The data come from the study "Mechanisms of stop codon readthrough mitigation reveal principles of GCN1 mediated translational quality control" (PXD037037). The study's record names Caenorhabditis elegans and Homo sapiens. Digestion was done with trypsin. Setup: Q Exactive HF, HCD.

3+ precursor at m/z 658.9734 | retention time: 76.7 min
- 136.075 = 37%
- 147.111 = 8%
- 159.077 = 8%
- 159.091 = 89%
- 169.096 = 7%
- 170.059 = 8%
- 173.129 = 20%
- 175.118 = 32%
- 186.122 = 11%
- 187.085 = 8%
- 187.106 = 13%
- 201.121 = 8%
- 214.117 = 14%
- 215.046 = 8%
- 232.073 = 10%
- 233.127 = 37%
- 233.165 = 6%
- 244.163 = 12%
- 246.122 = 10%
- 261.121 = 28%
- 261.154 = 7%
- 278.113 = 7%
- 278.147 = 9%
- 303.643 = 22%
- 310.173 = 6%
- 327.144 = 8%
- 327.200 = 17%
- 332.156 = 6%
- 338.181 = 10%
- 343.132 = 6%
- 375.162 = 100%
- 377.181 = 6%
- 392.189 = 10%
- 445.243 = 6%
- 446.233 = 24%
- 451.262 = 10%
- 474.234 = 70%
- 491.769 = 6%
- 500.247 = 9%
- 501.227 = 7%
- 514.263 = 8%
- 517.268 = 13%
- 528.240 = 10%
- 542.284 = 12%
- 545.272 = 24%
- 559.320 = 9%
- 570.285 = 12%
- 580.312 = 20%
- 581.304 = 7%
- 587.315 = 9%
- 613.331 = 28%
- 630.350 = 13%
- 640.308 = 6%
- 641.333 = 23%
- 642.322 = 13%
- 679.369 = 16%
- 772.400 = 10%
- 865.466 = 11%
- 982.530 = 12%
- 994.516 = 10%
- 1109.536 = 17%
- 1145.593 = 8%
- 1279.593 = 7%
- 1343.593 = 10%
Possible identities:
1. ASWSSLSM[Oxidation]DEK[Carboxymethyl]VELYR: 75%
Precursor neutral mass: 1973.898 Da
Fragment assignments: 136.075 -> Y immonium; 159.077 -> b2; 159.091 -> W immonium; 175.118 -> y1; 327.144 -> b3-H2O; 338.181 -> y2; 451.262 -> y3; 474.234 -> internal WSSL; 580.312 -> y4; 679.369 -> y5; 865.466 -> y6; 994.516 -> y7; 1109.536 -> y8; 1343.593 -> y10